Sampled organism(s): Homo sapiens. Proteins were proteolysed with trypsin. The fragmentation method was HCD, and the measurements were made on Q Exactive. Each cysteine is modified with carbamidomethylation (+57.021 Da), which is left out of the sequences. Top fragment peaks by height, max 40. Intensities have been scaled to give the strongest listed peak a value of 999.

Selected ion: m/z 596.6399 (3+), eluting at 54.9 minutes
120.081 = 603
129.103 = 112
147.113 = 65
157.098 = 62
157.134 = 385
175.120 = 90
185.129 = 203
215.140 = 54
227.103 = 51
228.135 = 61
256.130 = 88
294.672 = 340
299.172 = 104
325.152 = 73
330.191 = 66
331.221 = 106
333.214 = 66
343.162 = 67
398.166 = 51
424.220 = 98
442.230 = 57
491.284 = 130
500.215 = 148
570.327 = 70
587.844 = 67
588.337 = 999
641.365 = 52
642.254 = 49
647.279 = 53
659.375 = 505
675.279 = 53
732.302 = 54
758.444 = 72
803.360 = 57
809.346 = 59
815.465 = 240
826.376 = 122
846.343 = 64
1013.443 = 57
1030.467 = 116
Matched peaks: imm F 120.081 | y1-H2O 129.103 | y1 147.113 | int GV 157.098 | a2 157.134 | b2 185.129 | int PE 227.103 | int IN 228.135 | int PGT 256.130 | y6^2+ 294.672 | b3 299.172 | y7^2+ 330.191 | y3 333.214 | int PGTS 343.162 | int PGTSV 442.230 | y5 491.284 | y6-H2O 570.327 | y6 588.337 | y7-H2O 641.365 | y7 659.375 | int PEN[Ammonia-loss]GFF 675.279 | y8 758.444 | b8-NH3 809.346 | y9 815.465 | b8 826.376 | b10-NH3 1013.443 | b10 1030.467
Best candidate: AINPEN[Ammonia-loss]GFFGVAPGTSVK
How sure: leaning
Alternatives: AIN[Ammonia-loss]PENGFFGVAPGTSVK (doubtful)
Precursor neutral mass: 1786.898 Da